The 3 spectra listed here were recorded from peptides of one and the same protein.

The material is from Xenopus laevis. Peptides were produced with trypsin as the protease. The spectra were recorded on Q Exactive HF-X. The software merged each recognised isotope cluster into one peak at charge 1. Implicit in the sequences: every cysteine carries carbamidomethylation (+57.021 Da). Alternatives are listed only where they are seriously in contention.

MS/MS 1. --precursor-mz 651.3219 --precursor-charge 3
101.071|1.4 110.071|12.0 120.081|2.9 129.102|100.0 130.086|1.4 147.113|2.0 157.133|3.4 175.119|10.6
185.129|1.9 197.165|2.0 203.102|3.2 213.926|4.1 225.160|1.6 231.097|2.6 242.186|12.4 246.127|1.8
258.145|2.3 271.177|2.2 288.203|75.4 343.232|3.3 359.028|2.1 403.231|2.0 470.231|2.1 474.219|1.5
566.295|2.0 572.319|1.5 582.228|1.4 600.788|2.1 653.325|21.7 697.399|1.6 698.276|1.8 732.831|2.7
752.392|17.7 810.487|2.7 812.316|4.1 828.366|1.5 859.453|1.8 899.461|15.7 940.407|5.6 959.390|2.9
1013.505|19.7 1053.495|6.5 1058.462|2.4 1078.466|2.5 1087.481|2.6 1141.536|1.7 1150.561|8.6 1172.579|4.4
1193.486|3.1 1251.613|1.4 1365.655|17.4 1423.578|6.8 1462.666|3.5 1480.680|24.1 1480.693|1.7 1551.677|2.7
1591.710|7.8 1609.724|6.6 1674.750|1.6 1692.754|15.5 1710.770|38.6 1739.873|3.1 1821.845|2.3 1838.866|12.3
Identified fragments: 175.119 y1 +R; 288.203 y2 +I; 403.231 y3 +D; 566.295 y4 +Y; 653.325 y5 +S; 752.392 y6 +V; 899.461 y7 +F; 1013.505 y8 +N; 1150.561 y9 +H; 1251.613 y10 +T; 1365.655 y12 +GG; 1480.680 y13 +N[Deamidated]; 1609.724 y14 +E; 1710.770 y15 +T; 1838.866 y16 +K; 242.186 b2 +IK; 343.232 b3 +T; 470.231 b9++; 1053.495 b10 +N; 600.788 b11++ +F; 271.177 y2-NH3; 1462.666 y13-H2O; 1591.710 y14-H2O; 1692.754 y15-H2O; 1821.845 y16-NH3; 225.160 b2-NH3; 203.102 TE-CO internal; 231.097 TE internal; 474.219 KTEN[Deamidated] internal; 110.071 immonium H; 120.081 immonium F
Candidate: IKTEN[Deamidated]GGTHNFVSYDIR
How sure: firm, 98%
Alternative assignments: none in contention

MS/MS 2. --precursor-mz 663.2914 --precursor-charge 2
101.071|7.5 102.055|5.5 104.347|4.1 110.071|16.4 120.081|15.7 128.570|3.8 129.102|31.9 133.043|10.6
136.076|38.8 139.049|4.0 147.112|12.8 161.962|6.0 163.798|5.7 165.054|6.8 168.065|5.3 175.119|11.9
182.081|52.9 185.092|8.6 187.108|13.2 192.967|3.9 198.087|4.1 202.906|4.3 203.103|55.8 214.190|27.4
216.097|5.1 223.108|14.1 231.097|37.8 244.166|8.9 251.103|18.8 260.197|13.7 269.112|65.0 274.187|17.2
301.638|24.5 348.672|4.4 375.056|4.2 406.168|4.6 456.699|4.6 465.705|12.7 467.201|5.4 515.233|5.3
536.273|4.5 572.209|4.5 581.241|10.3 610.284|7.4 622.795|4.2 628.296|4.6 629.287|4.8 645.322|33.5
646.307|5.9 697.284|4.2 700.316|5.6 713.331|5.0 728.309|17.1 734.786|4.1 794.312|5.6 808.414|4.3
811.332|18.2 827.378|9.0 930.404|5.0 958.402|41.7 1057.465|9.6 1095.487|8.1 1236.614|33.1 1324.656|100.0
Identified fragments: 182.081 y1 +Y; 269.112 y2 +S; 629.287 y5 +NFV; 1095.487 y10; 231.097 b2 +TE; 697.284 b7; 811.332 b8 +N; 406.168 b8++; 958.402 b9 +F; 1057.465 b10 +V; 251.103 y2-H2O; 794.312 b8-NH3; 203.103 a2; 930.404 a9; 187.108 VS internal; 198.087 GGT-H2O internal; 216.097 GGT internal; 102.055 immonium E; 110.071 immonium H; 120.081 immonium F; 136.076 immonium Y
Candidate: TENGGTHNFVSY
How sure: firm, 99%
Alternative assignments: none in contention

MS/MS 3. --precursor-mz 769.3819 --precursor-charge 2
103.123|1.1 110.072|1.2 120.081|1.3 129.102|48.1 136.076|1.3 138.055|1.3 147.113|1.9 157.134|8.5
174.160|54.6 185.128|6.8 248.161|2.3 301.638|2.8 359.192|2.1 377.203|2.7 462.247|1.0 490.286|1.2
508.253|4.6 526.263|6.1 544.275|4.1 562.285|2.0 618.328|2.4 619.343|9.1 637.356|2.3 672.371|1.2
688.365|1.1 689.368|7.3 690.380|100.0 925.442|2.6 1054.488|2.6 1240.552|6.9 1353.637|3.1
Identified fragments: 147.113 y1 +K; 248.161 y2 +T; 377.203 y3 +E; 490.286 y4 +I; 637.356 y5 +F; 925.442 y7 +CQ; 1054.488 y8 +E; 1240.552 y10 +GE; 1353.637 y11 +L; 185.128 b2 +AI; 129.102 y1-H2O; 359.192 y3-H2O; 619.343 y5-H2O; 157.134 a2; 120.081 immonium F
Candidate: AILGEECQFIETK
How sure: firm, 99%
Alternative assignments: none in contention

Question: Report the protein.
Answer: T-kininogen 1 isoform X1 (kng1.S, A0A8J1KTU5).

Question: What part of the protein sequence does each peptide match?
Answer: IKTENGGTHNFVSYDIR (62-78), TENGGTHNFVSY (64-75), AILGEECQFIETK (325-337).

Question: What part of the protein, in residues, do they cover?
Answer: Out of 633 residues, 30; that is 5%.